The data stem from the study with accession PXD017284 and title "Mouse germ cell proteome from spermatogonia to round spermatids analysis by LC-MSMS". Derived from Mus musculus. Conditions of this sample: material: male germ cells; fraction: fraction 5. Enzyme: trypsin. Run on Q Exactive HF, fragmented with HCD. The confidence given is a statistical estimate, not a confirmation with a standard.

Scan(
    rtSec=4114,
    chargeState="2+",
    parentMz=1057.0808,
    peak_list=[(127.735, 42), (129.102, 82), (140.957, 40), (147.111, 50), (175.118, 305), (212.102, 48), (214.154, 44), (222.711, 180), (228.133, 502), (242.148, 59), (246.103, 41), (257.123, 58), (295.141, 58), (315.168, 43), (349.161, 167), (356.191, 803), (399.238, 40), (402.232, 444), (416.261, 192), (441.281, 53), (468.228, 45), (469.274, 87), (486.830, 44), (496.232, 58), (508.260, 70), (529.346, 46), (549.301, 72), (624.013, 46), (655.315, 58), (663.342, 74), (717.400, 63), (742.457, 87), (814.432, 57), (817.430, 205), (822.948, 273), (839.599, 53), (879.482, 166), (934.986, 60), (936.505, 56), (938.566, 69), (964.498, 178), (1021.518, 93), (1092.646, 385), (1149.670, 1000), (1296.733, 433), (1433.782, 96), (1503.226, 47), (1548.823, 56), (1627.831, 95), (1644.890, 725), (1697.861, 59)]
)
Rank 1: VQQLPNHFGPGPVNVILQR 0.99
Molecular formula: C96H153N29O25
Calculated monoisotopic mass: 2112.1592 Da
Precursor mass error: -5.8 ppm
Cleavages seen: 12 of 18
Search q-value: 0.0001
Protein match: Scm polycomb group protein like 2 (Scml2, B1AVB3)
Position in protein: 756-774
Species: Mus musculus
Precursor neutral mass: 2112.147 Da
Order not fixed by the main ion series: V1-Q2, P5-N6, P10-G11, P12-V13, N14-V15, L17-Q18
Assigned peaks: 175.118 (y1), 212.102 (PN internal), 214.154 (QL-CO internal), 228.133 (b2), 242.148 (QL internal), 257.123 (QQ internal), 349.161 (PNH internal), 356.191 (b3), 399.238 (y3-NH3), 416.261 (y3), 441.281 (a4), 469.274 (b4), 529.346 (y4), 549.301 (b5-NH3), 663.342 (b6-NH3), 717.400 (y13++), 742.457 (y6), 814.432 (y15-NH3++), 817.430 (b7), 822.948 (y15++), 879.482 (y16++), 936.505 (a8), 938.566 (y8), 964.498 (b8), 1021.518 (b9), 1092.646 (y10), 1149.670 (y11), 1296.733 (y12), 1433.782 (y13), 1644.890 (y15)